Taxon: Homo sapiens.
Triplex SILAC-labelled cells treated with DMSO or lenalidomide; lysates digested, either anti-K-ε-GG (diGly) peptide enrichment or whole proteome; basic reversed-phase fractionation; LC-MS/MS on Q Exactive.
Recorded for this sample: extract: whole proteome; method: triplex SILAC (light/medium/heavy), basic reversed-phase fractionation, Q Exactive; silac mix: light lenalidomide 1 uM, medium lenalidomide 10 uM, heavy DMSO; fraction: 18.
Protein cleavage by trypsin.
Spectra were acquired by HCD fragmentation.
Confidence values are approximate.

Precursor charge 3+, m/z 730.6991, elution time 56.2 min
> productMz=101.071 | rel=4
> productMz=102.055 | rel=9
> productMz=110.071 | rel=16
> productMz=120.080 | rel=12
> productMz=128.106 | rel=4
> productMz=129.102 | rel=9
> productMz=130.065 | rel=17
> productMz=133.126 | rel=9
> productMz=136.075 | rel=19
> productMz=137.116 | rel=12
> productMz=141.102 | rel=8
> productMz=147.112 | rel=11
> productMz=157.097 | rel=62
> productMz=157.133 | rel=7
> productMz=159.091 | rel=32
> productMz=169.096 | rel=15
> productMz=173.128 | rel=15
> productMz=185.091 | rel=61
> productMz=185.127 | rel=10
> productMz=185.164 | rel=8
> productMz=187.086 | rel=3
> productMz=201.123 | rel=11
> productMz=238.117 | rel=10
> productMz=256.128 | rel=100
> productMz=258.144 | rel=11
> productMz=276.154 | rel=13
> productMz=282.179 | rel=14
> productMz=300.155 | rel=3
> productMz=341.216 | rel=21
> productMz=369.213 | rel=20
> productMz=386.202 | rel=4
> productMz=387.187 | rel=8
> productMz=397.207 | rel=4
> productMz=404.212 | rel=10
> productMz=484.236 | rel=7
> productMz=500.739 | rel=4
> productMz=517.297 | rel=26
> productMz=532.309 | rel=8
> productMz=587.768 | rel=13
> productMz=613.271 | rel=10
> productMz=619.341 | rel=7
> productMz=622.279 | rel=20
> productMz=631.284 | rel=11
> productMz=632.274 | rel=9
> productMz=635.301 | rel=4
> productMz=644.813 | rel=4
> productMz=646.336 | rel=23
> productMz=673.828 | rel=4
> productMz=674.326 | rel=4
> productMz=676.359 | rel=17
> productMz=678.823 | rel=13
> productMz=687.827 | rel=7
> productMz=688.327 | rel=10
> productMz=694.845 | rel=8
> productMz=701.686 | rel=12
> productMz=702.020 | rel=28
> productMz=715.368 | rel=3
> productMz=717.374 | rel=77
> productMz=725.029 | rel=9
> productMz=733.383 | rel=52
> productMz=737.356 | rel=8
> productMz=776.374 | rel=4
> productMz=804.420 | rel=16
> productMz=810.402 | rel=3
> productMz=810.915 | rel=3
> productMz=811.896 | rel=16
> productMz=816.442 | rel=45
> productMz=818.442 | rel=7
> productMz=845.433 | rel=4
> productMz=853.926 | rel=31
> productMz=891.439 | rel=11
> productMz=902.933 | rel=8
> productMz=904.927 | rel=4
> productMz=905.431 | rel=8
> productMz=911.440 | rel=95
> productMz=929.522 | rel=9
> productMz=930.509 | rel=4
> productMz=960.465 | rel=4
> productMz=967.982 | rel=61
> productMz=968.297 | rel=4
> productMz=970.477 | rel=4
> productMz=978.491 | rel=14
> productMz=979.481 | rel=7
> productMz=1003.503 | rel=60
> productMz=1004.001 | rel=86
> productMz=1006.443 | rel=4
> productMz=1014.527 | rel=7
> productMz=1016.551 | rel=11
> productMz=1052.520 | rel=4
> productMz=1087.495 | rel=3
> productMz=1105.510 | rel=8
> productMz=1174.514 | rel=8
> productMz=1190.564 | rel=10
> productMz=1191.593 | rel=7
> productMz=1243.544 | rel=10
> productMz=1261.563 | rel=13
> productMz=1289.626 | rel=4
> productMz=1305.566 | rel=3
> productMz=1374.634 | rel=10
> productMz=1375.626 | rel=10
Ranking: {"SPAIDSTRGDSSSLVAELQEK": 0.99}
Modified residues: none
Molecular formula: C90H152N26O37
Error: -2.6 ppm
Intensity explained: 74%
Cleavages seen: 17 of 20
Source protein: RB1-inducible coiled-coil protein 1 (RB1CC1, Q8TDY2)
Protein positions: 1274-1294
Species: Homo sapiens
Neutral mass: 2189.075 Da
Order taken from the database: T7-D10
Peak labels: [(101.071, "immonium Q"), (102.055, "immonium E"), (129.102, "y1-18"), (141.102, "internal-PA-28"), (147.112, "y1"), (157.097, "a2"), (157.133, "internal-AI-28"), (169.096, "internal-PA"), (173.128, "internal-SL-28"), (185.091, "b2"), (185.127, "internal-AI"), (201.123, "internal-SL"), (238.117, "b3-18"), (256.128, "b3"), (258.144, "y2-18"), (276.154, "y2"), (282.179, "internal-PAI"), (300.155, "internal-AID"), (341.216, "a4"), (369.213, "b4"), (386.202, "y3-18"), (387.187, "y3-17"), (397.207, "internal-PAID"), (404.212, "y3"), (484.236, "b5"), (500.739, "b10^2"), (517.297, "y4"), (587.768, "b12^2"), (622.279, "b13-18^2"), (631.284, "b13^2"), (644.813, "y12-17^2"), (646.336, "y5"), (678.823, "b14-18^2"), (687.827, "b14^2"), (688.327, "b14^2 iso1"), (701.686, "y20^3"), (702.020, "y20^3 iso1"), (717.374, "y6"), (725.029, "parent-17^3"), (737.356, "b15^2"), (810.402, "y15^2"), (816.442, "y7"), (853.926, "y16^2"), (902.933, "y17-17^2"), (911.440, "y17^2"), (929.522, "y8"), (967.982, "y18^2"), (1003.503, "y19^2"), (1004.001, "y19^2 iso1"), (1016.551, "y9"), (1087.495, "b11"), (1174.514, "b12"), (1243.544, "b13-18"), (1261.563, "b13"), (1374.634, "b14"), (1375.626, "b14 iso1")]